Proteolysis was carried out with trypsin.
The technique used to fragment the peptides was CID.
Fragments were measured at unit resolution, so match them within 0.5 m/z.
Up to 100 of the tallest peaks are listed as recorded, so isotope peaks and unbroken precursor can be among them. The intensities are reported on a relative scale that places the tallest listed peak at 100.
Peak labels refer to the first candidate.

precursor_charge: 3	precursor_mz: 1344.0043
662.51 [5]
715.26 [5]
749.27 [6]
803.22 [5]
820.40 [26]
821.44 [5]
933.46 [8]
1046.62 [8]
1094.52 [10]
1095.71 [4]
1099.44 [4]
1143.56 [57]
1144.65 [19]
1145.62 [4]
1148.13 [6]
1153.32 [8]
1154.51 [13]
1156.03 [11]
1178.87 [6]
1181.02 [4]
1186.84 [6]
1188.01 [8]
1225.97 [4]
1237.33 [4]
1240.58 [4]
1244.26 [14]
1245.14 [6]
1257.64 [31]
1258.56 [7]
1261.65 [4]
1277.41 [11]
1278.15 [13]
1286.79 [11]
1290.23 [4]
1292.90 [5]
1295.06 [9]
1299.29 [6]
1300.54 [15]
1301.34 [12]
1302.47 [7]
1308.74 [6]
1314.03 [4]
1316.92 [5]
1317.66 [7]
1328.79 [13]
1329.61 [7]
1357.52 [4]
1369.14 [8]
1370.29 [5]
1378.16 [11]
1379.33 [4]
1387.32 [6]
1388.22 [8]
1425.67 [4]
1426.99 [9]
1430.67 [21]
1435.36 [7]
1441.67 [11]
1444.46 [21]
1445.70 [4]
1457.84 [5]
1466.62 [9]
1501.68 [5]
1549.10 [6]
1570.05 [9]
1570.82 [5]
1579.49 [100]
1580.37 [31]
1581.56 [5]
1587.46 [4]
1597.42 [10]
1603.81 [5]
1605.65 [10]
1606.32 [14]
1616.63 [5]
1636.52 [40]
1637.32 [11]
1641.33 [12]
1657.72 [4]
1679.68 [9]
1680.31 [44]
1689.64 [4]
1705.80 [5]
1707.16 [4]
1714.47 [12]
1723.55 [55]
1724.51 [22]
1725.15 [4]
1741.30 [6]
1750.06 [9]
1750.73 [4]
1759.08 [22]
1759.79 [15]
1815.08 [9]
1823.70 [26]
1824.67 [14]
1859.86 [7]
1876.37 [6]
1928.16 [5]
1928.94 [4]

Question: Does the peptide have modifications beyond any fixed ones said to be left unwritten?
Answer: No.

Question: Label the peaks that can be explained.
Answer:
* 749.27 = y7
* 820.40 = y8
* 933.46 = y9
* 1046.62 = y10
* 1143.56 = y11
* 1257.64 = y12
* 1328.79 = y13
* 1441.67 = y14
* 1094.52 = y22++
* 1186.84 = y24++
* 1244.26 = y25++
* 1466.62 = y29++
* 1579.49 = y31++
* 1636.52 = y32++
* 1680.31 = y33++
* 1723.55 = y34++
* 1759.08 = y35++
* 1823.70 = y36++
* 1277.41 = y38+++
* 1099.44 = b11
* 1317.66 = b13
* 1430.67 = b14
* 1188.01 = b23++
* 1295.06 = b26++
* 1387.32 = b28++
* 1444.46 = b29++
* 1605.65 = b32++
* 1641.33 = b33++
* 1714.47 = y34-H2O++
* 1378.16 = b28-H2O++
* 1300.54 = b13-NH3 or y26++
* 821.44 = y8 M+1
* 1144.65 = y11 M+1
* 1258.56 = y12 M+1
* 1329.61 = y13 M+1

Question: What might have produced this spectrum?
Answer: AELAEASSNPEAFLLDALHSSGYSGALANPLIASEASISR
Est. probability: 99%

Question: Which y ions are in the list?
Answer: y7, y8, y9, y10, y11, y12, y13, y14, y22, y24, y25, y29, y31, y32, y33, y34, y35, y36 and y38.